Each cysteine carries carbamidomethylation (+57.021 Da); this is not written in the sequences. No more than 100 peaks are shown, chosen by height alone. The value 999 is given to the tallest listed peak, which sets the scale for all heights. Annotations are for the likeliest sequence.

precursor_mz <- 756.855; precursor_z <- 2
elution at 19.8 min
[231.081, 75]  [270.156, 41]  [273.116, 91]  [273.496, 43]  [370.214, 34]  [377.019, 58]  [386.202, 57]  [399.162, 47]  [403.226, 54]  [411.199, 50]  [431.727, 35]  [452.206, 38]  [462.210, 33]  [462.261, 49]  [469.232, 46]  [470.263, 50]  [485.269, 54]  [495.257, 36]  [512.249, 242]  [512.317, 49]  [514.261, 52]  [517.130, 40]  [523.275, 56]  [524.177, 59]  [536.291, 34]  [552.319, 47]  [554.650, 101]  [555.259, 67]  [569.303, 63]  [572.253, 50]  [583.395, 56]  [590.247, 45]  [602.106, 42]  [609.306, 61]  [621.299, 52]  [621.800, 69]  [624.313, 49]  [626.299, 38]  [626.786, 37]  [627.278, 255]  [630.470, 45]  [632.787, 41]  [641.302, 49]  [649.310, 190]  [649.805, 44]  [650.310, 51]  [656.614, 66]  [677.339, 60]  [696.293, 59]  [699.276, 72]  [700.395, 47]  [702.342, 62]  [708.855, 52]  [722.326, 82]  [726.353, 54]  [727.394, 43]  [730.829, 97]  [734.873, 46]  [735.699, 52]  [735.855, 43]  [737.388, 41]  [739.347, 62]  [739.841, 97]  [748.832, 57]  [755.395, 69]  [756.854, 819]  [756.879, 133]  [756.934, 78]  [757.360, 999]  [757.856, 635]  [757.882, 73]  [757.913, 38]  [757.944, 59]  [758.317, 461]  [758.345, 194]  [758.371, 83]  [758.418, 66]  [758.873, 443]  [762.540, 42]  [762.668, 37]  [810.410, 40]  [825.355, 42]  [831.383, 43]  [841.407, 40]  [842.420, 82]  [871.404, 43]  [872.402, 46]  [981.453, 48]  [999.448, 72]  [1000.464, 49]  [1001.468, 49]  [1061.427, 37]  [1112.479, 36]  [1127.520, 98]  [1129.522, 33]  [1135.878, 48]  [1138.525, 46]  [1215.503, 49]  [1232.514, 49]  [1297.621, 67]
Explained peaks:
512.25 → y4
627.28 → y5 +D
871.40 → y7 +IM
999.45 → y8 +Q
1127.52 → y9 +Q
1297.62 → y11 +GL
649.31 → y11 2+
273.12 → b3 +SQG
386.20 → b4 +L
514.26 → b5 +Q
1001.47 → b9
1138.53 → b10 +H
981.45 → y8-H2O
555.26 → y9-H2O 2+
624.31 → b6-H2O
737.39 → b7-H2O
756.85 → prec 2+
757.36 → prec 2+ M+1
757.86 → prec 2+ M+2
872.40 → y7 M+1
Match: SQGLQQIMDHEAR
Match confidence: 99%
Modifications: none
Calculated monoisotopic mass: 1511.7151 Da
Explained intensity: 43%
Bonds covered: 8 of 12
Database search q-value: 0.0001
Neutral mass: 1511.695 Da
Termini: one end was not made by the enzyme

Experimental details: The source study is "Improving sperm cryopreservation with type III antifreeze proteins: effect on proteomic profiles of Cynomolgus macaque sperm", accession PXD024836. Recorded for this sample: organism: Macaca fascicularis; material: sperm. Protease: trypsin. Instrument: timsTOF Pro.